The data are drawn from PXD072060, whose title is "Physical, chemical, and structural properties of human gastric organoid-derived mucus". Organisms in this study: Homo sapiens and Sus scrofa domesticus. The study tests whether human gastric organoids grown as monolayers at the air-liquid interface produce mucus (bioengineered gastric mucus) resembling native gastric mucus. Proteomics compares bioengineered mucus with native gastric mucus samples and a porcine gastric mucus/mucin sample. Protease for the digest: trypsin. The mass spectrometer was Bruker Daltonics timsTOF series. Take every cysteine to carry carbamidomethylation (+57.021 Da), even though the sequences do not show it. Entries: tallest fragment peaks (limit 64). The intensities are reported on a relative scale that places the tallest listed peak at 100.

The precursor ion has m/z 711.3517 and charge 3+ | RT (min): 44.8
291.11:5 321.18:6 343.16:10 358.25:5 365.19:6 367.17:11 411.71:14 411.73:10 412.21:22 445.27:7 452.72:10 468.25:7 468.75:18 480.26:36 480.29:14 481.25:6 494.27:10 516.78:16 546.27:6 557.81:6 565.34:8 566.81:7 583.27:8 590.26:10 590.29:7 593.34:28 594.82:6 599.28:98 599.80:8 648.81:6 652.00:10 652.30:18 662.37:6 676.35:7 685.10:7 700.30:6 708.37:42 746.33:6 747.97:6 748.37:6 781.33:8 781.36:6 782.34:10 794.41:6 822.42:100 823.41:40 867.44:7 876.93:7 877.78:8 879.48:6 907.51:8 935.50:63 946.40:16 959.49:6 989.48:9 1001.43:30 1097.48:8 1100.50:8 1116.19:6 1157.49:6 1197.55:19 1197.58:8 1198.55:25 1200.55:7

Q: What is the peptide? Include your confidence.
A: HASAILDNLPVGYEAEMSSK
Est. probability: 0.99

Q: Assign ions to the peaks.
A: 321.18 is y3; 652.30 is y6; 781.33 is y7; 1001.43 is y9; 1100.50 is y10; 1197.55 is y11; 599.28 is y11 2+; 367.17 is b4; 480.26 is b5; 593.34 is b6; 708.37 is b7; 822.42 is b8; 411.71 is b8 2+; 935.50 is b9; 468.25 is b9 2+; 516.78 is b10 2+; 594.82 is b12 2+; 676.35 is b13 2+; 590.26 is y11-H2O 2+; 989.48 is y19-NH3 2+; 557.81 is b11-NH3 2+; 565.34 is a6; 907.51 is a9; 343.16 is internal LDN; 1198.55 is y11 M+1

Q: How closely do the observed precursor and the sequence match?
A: Theoretical m/z 711.3491; mass error +3.6 ppm.

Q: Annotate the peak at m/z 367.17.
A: It is b4 at m/z 367.17: the first 4 residues (HASA), charge 1+.

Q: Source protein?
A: Fer-1-like protein 6 (FER1L6, Q2WGJ9, Homo sapiens), residues 788 to 807.

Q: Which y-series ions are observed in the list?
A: y3, y6, y7, y9, y10 and y11.